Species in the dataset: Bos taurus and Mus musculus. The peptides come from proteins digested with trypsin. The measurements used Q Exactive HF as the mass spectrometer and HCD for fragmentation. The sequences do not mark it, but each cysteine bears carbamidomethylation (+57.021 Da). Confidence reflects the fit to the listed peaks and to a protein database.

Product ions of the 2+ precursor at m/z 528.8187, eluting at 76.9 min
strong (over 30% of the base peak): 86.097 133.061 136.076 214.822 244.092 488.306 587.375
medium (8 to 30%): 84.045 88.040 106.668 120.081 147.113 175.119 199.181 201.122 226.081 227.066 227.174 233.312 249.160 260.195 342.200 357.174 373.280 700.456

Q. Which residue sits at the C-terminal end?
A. The residue is lysine (K).

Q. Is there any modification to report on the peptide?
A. The answer is no.

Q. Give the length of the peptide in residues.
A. Peptide length = 9 residues.

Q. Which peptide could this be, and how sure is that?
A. DQLIVDLLK
Confidence: secure, 99%
Runners-up: none found

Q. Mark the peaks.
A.
b2+	244.09
immonium L/I	86.10
y4+	488.31
y5+	587.38
y6+	700.46
y2+	260.20
b2-NH3+	227.07
LI-CO internal	199.18
y3+	373.28
y1+	147.11
b3+	357.17
a1+	88.04
b2-H2O+	226.08
LI internal	227.17
immonium Q-NH3	84.05
DLL internal	342.20